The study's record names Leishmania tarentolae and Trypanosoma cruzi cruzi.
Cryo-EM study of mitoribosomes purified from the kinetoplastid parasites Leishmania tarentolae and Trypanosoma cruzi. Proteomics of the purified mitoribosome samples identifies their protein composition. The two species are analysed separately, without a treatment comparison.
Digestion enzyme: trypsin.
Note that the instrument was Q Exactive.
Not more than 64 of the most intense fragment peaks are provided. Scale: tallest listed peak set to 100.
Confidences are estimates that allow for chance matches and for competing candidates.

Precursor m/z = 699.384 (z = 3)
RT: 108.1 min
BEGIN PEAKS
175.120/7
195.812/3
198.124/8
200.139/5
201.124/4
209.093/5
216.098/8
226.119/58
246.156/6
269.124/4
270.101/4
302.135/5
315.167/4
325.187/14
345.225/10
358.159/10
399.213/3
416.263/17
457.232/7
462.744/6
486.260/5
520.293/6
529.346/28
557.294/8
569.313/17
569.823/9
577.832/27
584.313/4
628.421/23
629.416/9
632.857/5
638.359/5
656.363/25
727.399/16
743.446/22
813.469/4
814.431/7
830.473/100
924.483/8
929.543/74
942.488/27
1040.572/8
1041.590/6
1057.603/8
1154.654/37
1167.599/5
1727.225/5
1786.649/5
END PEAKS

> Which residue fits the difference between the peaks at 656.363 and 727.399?
Measured gap 71.036 versus residue mass 71.037: a match to alanine (A).

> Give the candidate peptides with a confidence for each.
AKDLEVASQPQVSDVLAVAR
Match probability: 99%

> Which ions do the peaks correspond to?
175.120: y1
246.156: y2
345.225: y3
416.263: y4
529.346: y5
628.421: y6
743.446: y7
830.473: y8
929.543: y9
1057.603: y10
1154.654: y11
577.832: y11^2
200.139: b2
315.167: b3
557.294: b5
656.363: b6
727.399: b7
814.431: b8
942.488: b9
1167.599: b11
1040.572: y10-17
520.293: y10-18^2
569.313: y11-17^2
632.857: y12-18^2
638.359: b6-18
924.483: b9-18
462.744: b9-18^2
198.124: internal-QP-28
216.098: internal-SQ
226.119: internal-QP
302.135: internal-VSD
325.187: internal-PQV
358.159: internal-DLE
457.232: internal-DLEV
486.260: internal-KDLE

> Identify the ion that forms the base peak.
The identity of the m/z 830.473 peak is y8: the last 8 residues (SDVLAVAR), charge 1+.